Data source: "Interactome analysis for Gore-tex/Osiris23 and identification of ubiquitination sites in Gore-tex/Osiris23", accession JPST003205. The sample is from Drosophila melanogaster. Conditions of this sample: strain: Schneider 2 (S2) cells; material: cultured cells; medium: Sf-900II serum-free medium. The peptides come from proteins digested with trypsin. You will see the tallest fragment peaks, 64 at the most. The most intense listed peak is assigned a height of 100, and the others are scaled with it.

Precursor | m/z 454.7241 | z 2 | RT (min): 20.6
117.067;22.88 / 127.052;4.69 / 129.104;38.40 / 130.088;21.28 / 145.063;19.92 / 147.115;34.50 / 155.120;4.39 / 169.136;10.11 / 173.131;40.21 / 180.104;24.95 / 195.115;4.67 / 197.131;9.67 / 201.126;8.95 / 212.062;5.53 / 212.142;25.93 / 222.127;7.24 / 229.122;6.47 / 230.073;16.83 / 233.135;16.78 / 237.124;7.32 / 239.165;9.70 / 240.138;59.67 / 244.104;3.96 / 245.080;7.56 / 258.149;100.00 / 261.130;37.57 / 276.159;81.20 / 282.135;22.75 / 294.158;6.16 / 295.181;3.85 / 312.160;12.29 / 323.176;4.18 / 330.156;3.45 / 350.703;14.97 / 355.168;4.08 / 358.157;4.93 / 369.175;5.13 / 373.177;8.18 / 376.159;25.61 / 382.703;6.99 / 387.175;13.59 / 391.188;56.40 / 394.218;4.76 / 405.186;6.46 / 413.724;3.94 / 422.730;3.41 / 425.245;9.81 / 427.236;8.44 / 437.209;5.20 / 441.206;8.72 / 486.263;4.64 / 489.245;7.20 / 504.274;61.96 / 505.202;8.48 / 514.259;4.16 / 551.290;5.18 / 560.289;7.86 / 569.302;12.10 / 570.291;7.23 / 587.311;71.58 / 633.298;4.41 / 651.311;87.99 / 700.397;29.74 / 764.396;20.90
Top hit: GSLM(ox)IDEK, probability 0.99
Chemical formula: C37H65N9O15S; Monoisotopic mass: 907.4321 Da; Precursor mass error: +1.7 ppm; Intensity explained: 78%; Neutral mass: 907.434 Da; Order taken from the database: G1-S2
Peak identities: 147.12 -> y1 | 276.16 -> y2 | 391.19 -> y3 | 504.27 -> y4 | 651.31 -> y5 | 764.40 -> y6 | 382.70 -> y6 2+ | 145.06 -> b2 | 258.15 -> b3 | 405.19 -> b4 | 633.30 -> b6 | 129.10 -> y1-H2O | 130.09 -> y1-NH3 | 373.18 -> y3-H2O | 486.26 -> y4-H2O | 587.31 -> y5-CH4SO | 700.40 -> y6-CH4SO | 350.70 -> y6-CH4SO 2+ | 127.05 -> b2-H2O | 240.14 -> b3-H2O | 387.18 -> b4-H2O | 569.30 -> b6-CH4SO | 117.07 -> a2 | 422.73 -> prec-CH4SO 2+ | 173.13 -> int(SL-CO) | 201.13 -> int(SL) | 229.12 -> int(ID) | 233.14 -> int(LM(ox)-CO) | 245.08 -> int(DE) | 261.13 -> int(LM(ox)) | 376.16 -> int(M(ox)ID) | 489.25 -> int(LM(ox)ID) | 505.20 -> int(M(ox)IDE)